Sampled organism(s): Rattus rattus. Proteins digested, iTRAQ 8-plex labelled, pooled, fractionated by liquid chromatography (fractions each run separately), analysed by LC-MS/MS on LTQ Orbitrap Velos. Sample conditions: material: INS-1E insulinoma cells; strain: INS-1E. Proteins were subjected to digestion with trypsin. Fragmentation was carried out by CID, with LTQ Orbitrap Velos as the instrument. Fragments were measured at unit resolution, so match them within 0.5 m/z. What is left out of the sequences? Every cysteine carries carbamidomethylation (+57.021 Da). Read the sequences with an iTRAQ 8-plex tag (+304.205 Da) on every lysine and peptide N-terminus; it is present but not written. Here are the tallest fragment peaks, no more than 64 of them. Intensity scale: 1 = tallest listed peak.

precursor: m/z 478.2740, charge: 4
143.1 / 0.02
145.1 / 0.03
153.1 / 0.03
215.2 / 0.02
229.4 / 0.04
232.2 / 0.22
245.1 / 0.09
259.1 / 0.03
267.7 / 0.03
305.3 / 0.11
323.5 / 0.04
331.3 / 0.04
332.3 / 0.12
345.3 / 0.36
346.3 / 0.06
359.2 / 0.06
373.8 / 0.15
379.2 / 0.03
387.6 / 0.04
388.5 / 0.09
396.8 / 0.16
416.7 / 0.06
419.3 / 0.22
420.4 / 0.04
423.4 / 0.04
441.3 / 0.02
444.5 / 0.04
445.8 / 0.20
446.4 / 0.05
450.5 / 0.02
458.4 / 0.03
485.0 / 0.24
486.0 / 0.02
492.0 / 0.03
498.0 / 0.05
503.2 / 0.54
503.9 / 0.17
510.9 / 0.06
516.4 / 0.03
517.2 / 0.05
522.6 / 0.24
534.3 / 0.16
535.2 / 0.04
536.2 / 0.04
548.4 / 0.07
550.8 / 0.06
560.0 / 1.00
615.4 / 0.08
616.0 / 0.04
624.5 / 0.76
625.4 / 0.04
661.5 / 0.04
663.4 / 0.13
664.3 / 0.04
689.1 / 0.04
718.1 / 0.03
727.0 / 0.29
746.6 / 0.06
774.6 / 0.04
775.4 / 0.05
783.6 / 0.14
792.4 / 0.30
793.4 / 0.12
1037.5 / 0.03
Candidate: NDEELN(+0.98)KLLGR
Estimated probability: 0.98
Modifications: deamidation on N6 | Formula: C68[13C]14H140N22[15N]2O27 | Theoretical neutral mass: 1909.0730 Da | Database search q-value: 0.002 | Stretches of unproven order: G10-R11
Peak annotations:
ion	m/z
y7++	560.0
y8++	624.5
y6++	503.2
y3	345.3
b4	792.4
b7++	727.0
y2	232.2
b1	419.3
y5++	445.8
b2	534.3
b4++	396.8
y7+++	373.8
b8++	783.6
b3	663.4
b4 isotope	793.4
b3++	332.3
y8-H2O++	615.4
y10++	746.6
b6++	510.9
b4-NH3	775.4
b2 isotope	535.2
y9++	689.1
b3 isotope	664.3
b1 isotope	420.4
y4	458.4
y4-NH3	441.3
y2-NH3	215.2